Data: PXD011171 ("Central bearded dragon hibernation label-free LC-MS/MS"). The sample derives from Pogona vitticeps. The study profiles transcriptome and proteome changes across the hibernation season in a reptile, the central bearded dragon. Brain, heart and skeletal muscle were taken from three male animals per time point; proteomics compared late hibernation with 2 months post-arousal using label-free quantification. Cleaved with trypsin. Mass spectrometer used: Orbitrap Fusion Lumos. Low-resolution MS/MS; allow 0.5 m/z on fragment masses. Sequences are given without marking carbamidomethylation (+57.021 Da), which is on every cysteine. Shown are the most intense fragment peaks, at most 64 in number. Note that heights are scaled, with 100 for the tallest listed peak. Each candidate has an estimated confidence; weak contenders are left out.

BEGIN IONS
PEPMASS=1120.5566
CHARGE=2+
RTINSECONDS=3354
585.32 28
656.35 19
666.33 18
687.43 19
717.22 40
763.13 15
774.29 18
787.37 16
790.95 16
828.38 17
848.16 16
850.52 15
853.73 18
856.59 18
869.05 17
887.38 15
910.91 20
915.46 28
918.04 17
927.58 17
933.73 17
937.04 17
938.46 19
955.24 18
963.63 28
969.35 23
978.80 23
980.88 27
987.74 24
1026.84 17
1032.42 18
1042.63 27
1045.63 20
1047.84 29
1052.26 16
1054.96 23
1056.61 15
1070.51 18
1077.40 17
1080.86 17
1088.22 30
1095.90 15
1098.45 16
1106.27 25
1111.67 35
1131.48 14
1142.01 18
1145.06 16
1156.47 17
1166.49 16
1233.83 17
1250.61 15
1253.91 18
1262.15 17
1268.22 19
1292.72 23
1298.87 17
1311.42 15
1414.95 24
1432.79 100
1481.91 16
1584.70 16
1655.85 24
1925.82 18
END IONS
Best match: WKAGDEAGYFKAEMAPIEVK (99%)
Chemical formula: C103H154N24O30S | Monoisotopic mass: 2239.0983 Da | Precursor error: +0.1 ppm | Explained intensity: 20% | Cleavages seen: 7 of 19 | Protein's organism: Pogona vitticeps | Precursor neutral mass: 2239.099 Da
Marked peaks: 1111.67 precursor-H2O++ | 1047.84 b19++ | 963.63 y18++ | 585.32 y5 | 1655.85 b15 | 987.74 y9 | 687.43 b6 | 656.35 y6 | 1925.82 y18 | 933.73 b17++ | 1584.70 b14 | 787.37 y7 or a8